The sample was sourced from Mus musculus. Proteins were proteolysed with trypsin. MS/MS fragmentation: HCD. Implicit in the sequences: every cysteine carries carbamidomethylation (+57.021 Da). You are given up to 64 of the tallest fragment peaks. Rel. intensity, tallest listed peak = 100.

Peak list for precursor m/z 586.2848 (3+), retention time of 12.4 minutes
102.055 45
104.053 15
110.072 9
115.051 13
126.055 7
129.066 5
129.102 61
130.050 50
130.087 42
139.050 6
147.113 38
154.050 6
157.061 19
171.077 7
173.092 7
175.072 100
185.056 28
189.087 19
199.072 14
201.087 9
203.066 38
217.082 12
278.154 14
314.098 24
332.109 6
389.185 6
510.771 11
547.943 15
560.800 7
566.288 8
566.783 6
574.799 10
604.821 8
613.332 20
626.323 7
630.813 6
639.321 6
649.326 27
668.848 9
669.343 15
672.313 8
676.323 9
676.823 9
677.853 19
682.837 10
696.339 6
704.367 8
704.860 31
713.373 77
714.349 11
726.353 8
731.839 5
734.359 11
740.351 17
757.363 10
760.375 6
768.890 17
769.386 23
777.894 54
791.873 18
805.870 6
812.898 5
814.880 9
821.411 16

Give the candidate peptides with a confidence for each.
{"DSEAELQRRHEQMK": "99%"}

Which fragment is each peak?
imm(E) 102.055, imm(M) 104.053, imm(H) 110.072, y1-H2O 129.102, y1-NH3 130.087, y1 147.113, int EA-CO 173.092, a2 175.072, b2-H2O 185.056, int SE-CO 189.087, int SE-H2O 199.072, int EA 201.087, b2 203.066, int SE 217.082, y2 278.154, b3-H2O 314.098, b3 332.109, y3-NH3 389.185, y13(3+) 547.943, y9-NH3(2+) 604.821, y9(2+) 613.332, y10-H2O(2+) 668.848, y10-NH3(2+) 669.343, y5 672.313, b11(2+) 676.323, b11(2+) isotope 676.823, y10(2+) 677.853, y11-H2O(2+) 704.367, y11-NH3(2+) 704.860, y11(2+) 713.373, b12-NH3(2+) 731.839, b12(2+) 740.351, y12-H2O(2+) 768.890, y12-NH3(2+) 769.386, y12(2+) 777.894, b13(2+) 805.870, y13-NH3(2+) 812.898, y13(2+) 821.411